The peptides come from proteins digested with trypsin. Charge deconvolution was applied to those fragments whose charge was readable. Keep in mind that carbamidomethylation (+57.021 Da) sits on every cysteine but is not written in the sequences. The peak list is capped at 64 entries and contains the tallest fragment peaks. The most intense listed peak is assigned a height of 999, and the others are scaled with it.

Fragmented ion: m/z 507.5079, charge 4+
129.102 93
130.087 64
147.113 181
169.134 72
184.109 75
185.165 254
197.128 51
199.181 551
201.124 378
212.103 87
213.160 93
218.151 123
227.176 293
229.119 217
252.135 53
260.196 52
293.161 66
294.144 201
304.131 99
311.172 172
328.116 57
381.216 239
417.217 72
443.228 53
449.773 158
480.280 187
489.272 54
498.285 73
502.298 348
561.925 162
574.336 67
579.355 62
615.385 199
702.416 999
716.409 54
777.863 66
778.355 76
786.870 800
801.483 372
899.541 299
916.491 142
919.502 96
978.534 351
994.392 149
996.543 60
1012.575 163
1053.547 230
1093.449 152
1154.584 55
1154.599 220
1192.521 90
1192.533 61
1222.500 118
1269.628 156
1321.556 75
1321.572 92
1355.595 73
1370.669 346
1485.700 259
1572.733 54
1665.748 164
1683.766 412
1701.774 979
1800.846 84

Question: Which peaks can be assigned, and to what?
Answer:
147.11  y1
218.15  y2
381.22  y3
480.28  y4
579.36  y5
716.41  y6
916.49  y8
1053.55  y9
1154.60  y10
1269.63  y11
1370.67  y12
1485.70  y13
1572.73  y14
786.87  y14^2
1701.77  y15
1800.85  y16
227.18  b2
129.10  y1-H2O
130.09  y1-NH3
201.12  y2-NH3
777.86  y14-H2O^2
778.36  y14-NH3^2
1683.77  y15-H2O
199.18  a2
185.17  internal LV-CO
213.16  internal LV
229.12  internal VE

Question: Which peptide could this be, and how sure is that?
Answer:
#1 ILVESDTDTHEAHVVYAK (99%)

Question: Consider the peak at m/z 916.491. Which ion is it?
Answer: Peak at m/z 916.491, assigned y8: the last 8 residues (EAHVVYAK), charge 1+.

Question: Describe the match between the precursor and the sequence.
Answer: Calculation gives m/z 507.5075, hence an error of +0.9 ppm.